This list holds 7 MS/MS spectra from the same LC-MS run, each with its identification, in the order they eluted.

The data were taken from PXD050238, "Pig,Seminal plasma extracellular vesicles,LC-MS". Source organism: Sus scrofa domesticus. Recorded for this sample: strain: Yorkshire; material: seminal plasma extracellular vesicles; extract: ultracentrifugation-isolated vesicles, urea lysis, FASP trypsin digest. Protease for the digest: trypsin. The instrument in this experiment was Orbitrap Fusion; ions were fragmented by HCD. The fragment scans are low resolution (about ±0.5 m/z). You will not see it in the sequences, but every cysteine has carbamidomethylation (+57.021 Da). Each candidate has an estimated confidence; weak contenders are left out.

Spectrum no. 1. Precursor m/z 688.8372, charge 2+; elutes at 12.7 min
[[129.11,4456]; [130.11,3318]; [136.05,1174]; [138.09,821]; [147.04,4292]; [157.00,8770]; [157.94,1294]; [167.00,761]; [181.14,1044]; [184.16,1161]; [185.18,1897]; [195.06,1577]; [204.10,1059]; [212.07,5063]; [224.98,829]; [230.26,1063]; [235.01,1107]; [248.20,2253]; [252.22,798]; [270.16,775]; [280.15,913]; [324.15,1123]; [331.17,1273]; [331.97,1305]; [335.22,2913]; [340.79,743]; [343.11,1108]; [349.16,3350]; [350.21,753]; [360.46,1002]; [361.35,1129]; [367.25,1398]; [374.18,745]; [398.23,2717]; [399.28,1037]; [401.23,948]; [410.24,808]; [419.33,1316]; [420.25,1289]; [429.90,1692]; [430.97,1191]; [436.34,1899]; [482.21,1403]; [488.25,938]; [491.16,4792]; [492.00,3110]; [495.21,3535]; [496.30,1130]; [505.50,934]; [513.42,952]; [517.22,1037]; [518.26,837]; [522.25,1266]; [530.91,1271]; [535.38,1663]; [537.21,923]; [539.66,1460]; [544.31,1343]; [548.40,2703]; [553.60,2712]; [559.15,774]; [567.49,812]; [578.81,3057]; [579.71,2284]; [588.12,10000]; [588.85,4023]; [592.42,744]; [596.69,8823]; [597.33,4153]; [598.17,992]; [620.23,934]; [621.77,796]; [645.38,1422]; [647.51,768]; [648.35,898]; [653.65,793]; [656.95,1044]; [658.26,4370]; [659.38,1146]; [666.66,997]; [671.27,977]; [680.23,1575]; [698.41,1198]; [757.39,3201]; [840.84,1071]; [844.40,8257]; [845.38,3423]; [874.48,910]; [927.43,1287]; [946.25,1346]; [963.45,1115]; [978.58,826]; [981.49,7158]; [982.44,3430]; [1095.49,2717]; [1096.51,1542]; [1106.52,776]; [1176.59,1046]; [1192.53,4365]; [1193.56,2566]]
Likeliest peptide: ALPNHSVYCSTK - very strong, 99%
Labelled peaks:
y10++: 596.69
a2: 157.00
y7: 844.40
y8: 981.49
y8++: 491.16
y1-H2O: 129.11
y5: 658.26
y10: 1192.53
y1: 147.04
y4: 495.21
y8 iso1: 982.44
y7 iso1: 845.38
y6: 757.39
y3: 335.22
y9: 1095.49
y9++: 548.40
y10 iso1: 1193.56
y2: 248.20
b2: 185.18
y9 iso1: 1096.51
immonium Y: 136.05
y5 iso1: 659.38
y4 iso1: 496.30
y8-H2O: 963.45
b6: 620.23
y11++: 653.65
b2-H2O: 167.00
a6: 592.42

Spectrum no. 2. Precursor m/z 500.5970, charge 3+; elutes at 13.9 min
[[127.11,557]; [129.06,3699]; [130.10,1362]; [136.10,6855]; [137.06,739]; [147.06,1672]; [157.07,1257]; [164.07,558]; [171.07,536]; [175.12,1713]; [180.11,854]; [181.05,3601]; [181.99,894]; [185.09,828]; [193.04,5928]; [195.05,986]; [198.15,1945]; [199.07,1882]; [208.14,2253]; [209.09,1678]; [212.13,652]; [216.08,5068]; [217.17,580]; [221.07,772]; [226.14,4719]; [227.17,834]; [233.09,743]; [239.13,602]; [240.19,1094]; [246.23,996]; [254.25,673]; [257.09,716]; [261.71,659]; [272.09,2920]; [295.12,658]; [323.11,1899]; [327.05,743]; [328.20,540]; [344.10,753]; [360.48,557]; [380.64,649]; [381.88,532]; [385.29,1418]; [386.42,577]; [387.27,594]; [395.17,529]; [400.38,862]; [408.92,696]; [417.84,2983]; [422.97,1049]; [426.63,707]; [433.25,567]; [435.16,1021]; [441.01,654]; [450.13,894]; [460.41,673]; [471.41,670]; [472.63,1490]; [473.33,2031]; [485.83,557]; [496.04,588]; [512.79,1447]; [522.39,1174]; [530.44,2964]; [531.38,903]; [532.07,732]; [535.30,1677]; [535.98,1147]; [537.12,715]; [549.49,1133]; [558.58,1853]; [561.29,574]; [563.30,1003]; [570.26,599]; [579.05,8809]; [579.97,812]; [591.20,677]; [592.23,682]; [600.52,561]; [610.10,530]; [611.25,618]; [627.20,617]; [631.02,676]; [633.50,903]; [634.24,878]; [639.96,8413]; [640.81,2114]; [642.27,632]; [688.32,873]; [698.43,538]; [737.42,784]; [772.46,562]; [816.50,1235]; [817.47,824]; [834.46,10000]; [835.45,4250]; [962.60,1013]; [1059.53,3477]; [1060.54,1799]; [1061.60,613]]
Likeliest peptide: SQQPPQPSQHLPR - very strong, 99%
Labelled peaks:
y7: 834.46
y10++: 579.05
y3++: 193.04
b2: 216.08
y7 iso1: 835.45
y9: 1059.53
y7++: 417.84
y9++: 530.44
y2: 272.09
b2-H2O: 198.15
b10++: 558.58
y9 iso1: 1060.54
y1: 175.12
y3: 385.29
y1-H2O: 157.07
y4: 522.39
y8: 962.60
y6: 737.42
b3: 344.10

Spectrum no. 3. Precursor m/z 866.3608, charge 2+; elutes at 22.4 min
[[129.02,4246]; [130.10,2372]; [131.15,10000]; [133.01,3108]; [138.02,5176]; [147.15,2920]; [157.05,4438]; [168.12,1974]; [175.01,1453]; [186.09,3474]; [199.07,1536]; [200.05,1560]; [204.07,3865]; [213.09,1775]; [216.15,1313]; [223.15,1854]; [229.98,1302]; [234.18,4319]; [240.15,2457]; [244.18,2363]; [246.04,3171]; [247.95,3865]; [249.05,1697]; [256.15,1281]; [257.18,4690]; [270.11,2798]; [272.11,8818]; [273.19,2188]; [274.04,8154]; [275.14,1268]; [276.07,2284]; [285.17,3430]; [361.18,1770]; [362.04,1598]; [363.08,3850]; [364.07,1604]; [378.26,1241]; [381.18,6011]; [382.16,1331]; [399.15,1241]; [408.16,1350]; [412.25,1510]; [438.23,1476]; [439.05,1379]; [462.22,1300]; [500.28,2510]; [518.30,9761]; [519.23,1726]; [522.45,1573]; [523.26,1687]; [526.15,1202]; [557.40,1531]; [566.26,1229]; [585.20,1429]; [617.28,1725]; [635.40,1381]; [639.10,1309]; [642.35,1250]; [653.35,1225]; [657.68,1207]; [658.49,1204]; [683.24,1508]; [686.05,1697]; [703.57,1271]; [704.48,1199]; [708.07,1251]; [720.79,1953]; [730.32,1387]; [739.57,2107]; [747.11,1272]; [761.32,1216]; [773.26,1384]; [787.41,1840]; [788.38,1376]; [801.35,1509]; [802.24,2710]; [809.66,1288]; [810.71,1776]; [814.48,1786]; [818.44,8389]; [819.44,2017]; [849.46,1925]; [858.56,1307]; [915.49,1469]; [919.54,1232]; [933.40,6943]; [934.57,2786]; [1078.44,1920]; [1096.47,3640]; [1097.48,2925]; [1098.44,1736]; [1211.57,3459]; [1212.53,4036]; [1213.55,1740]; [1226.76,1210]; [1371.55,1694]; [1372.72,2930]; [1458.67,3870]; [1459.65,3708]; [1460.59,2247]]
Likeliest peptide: ICSCDYDGGSVHFSK - very strong, 99%
Labelled peaks:
y4: 518.30
y8: 818.44
b2: 274.04
y9: 933.40
y3 or y7++: 381.18
y2: 234.18
y13: 1458.67
y13 iso1: 1459.65
y10: 1096.47
y11: 1211.57
a2: 246.04
y10 iso1: 1097.48
y1: 147.15
y9 iso1: 934.57
y4-H2O: 500.28
y8 iso1: 819.44
b3: 361.18
y4 iso1: 519.23
y5: 617.28
y12: 1371.55
y9-H2O: 915.49
y2-H2O: 216.15
b2-H2O: 256.15
y7: 761.32

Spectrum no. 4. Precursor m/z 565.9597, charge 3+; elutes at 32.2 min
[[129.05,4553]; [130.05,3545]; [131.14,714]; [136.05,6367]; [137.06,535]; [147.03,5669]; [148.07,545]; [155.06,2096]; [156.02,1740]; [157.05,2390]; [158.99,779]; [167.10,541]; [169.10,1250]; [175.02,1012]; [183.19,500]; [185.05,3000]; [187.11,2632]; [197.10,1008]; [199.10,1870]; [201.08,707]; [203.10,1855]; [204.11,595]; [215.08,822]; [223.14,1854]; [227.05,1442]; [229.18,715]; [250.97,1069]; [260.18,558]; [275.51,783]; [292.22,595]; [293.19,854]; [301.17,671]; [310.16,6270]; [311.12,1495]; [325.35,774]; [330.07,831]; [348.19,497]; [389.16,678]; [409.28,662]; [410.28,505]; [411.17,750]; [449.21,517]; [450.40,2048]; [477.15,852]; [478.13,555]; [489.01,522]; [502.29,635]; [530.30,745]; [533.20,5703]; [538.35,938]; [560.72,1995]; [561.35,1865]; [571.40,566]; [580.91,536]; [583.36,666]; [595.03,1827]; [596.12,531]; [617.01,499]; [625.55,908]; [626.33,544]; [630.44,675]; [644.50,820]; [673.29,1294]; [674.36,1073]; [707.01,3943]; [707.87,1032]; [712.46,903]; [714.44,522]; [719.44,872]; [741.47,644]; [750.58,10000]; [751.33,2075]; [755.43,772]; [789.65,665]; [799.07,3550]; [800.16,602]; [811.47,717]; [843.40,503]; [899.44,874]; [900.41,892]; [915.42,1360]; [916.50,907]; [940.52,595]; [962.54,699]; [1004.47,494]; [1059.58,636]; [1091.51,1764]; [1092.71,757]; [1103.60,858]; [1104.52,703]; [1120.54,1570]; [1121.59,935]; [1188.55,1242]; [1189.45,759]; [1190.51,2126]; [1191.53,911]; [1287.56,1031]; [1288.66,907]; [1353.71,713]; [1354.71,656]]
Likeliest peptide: VPSYEPLRTDEVYK - very strong, 99%
Labelled peaks:
y12++: 750.58
immonium Y: 136.05
y2: 310.16
y13+++: 533.20
y1: 147.03
y1-H2O: 129.05
y11++: 707.01
y13++: 799.07
y9++: 560.72
y9: 1120.54
b6: 673.29
a2: 169.10
b11: 1287.56
b2: 197.10
y4: 538.35
y9 iso1: 1121.59
y10++: 625.55
b11 iso1: 1288.66
y2-NH3: 293.19
b11++: 644.50
y3: 409.28

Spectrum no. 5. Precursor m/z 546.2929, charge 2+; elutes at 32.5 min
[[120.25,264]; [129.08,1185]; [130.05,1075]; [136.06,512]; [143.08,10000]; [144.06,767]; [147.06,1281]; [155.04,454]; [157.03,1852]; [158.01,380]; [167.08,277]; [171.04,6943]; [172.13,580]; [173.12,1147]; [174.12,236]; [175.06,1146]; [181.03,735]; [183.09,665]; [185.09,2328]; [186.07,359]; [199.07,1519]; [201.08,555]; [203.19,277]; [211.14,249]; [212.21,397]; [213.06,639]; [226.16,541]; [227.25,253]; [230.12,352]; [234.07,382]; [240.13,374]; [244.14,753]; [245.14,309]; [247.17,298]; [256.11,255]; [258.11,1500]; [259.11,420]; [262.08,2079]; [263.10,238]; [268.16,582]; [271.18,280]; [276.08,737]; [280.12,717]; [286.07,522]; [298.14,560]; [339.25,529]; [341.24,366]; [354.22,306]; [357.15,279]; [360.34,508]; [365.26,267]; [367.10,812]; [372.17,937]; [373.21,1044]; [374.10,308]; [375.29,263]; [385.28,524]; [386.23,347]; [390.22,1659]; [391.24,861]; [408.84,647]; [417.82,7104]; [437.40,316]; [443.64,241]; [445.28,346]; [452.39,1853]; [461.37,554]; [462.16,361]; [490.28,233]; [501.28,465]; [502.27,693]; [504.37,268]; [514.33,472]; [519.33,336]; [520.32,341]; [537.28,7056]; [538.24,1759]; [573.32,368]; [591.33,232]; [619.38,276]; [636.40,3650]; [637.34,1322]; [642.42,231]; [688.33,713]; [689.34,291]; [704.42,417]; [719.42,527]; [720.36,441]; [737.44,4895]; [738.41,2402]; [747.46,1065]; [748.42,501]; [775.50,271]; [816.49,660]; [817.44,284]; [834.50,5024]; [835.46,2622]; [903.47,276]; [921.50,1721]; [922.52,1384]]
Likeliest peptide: GLSPTVFQDK - very strong, 99%
Labelled peaks:
a2: 143.08
y7++: 417.82
b2: 171.04
y7: 834.50
y6: 737.44
y5: 636.40
y7 iso1: 835.46
y6 iso1: 738.41
y2: 262.08
y8-H2O++: 452.39
y8: 921.50
y3: 390.22
b3: 258.11
y5 iso1: 637.34
y1: 147.06
y1-H2O: 129.08
y3-NH3: 373.21
y3-H2O: 372.17
y2-H2O: 244.14
y7-H2O: 816.49
y6-H2O: 719.42
b3-H2O: 240.13
a3: 230.12
y3-NH3 iso1: 374.10
y8-H2O: 903.47

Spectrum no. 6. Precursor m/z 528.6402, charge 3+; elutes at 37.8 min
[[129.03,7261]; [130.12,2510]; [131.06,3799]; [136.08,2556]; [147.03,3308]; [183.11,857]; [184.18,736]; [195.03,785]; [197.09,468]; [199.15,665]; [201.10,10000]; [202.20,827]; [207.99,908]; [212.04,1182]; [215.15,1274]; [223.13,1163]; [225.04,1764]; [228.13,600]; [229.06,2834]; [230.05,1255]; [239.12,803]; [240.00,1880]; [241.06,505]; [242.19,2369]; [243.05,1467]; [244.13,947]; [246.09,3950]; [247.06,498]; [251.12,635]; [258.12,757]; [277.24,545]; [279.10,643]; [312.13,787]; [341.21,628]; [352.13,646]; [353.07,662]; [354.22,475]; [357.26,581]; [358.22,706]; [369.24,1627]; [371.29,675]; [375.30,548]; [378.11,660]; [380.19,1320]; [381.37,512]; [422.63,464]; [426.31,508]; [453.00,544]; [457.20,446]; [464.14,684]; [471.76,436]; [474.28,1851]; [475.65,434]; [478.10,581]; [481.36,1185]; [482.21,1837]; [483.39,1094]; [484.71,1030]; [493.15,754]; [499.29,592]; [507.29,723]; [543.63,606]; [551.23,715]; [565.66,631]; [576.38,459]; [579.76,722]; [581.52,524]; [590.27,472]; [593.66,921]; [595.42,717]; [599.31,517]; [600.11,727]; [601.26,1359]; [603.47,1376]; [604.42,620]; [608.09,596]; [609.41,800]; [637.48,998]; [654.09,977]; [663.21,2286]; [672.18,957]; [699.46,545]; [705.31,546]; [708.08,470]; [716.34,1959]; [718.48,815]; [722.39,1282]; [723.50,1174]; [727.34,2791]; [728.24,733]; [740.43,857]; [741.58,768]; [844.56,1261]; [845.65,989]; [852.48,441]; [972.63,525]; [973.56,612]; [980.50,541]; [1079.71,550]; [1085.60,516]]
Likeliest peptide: LQQELQKLEVEVK - very strong, 99%
Labelled peaks:
y1-H2O: 129.03
y2: 246.09
y1: 147.03
b2: 242.19
y6: 716.34
y4: 474.28
b4-NH3 or b8-H2O++: 482.21
b2-NH3: 225.04
y5: 603.47
b6-H2O: 722.39
y7: 844.56
y11++: 672.18
b6: 740.43
y5 iso1: 604.42
y10++: 608.09
b4: 499.29
y3: 375.30
y8: 972.63
y9: 1085.60

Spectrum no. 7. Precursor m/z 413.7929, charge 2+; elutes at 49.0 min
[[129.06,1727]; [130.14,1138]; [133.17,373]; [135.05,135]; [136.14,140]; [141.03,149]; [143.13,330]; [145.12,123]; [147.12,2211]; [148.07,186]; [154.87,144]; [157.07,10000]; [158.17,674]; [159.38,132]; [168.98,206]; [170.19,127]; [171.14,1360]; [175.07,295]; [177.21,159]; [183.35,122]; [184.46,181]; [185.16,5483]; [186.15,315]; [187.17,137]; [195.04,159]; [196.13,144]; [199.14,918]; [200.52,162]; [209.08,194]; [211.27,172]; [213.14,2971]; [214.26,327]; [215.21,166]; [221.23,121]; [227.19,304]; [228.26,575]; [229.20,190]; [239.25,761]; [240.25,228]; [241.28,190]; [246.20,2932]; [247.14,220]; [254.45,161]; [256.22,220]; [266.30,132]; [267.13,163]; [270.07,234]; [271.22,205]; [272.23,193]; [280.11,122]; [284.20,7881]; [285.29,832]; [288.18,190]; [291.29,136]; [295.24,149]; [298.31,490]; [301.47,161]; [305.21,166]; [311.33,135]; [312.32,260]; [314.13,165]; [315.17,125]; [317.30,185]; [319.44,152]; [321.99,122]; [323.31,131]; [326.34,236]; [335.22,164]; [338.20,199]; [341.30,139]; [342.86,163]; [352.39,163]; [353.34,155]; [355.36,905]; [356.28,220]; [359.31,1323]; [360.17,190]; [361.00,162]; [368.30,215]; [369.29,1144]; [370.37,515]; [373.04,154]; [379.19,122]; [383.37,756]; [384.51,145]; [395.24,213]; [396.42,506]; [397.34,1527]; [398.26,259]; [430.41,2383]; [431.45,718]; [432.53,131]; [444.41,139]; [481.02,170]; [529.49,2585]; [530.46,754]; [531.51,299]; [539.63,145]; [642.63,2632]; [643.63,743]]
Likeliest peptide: ALIVALVK - very strong, 99%
Labelled peaks:
a2: 157.07
b2: 185.16
y2: 246.20
y6: 642.63
y5: 529.49
y4: 430.41
y1: 147.12
y1-H2O: 129.06
b4: 397.34
y3: 359.31
a4: 369.29
y5 iso1: 530.46
y6 iso1: 643.63
y4 iso1: 431.45
y2-H2O: 228.26
b3: 298.31
b4 iso1: 398.26
y3 iso1: 360.17